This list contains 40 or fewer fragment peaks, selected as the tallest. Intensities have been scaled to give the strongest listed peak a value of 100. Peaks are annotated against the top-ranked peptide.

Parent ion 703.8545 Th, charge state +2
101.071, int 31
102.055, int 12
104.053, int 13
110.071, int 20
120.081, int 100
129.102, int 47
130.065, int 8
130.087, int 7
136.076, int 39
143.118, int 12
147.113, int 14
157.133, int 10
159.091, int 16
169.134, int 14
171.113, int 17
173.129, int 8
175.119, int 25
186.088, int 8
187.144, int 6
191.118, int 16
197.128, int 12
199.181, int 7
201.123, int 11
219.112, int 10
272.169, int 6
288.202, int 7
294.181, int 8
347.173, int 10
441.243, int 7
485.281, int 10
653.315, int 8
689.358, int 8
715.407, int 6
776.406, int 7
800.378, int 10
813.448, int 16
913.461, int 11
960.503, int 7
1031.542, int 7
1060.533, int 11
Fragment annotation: {"y1+ +K": 147.113, "y2+ +F": 294.181, "y5+ +TEE": 653.315, "y6+ +F": 800.378, "y7+ +L": 913.461, "y8+ +F": 1060.533, "b2+ +FA": 219.112, "b3+ +Q": 347.173, "y1-H2O+": 129.102, "y1-NH3+": 130.087, "a2+": 191.118, "immonium Q": 101.071, "immonium E": 102.055, "immonium F": 120.081}
Candidates, best first:
1. FAQFLFTEEFK: 0.99
Modified residues: none; Chemical formula: C70H95N13O18; Calculated mass: 1405.6918 Da; Protein's organism: Homo sapiens; Neutral mass: 1405.694 Da; Order not fixed by the main ion series: F1-A2, T7-E9

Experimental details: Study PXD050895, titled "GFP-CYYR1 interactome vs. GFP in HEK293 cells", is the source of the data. Derived from Homo sapiens. Conditions of this sample: strain: HEK293; material: cell lysate; extract: GFP-Trap affinity pull-down. Protease used: trypsin. Instrument: Q Exactive HF-X; fragmentation: HCD.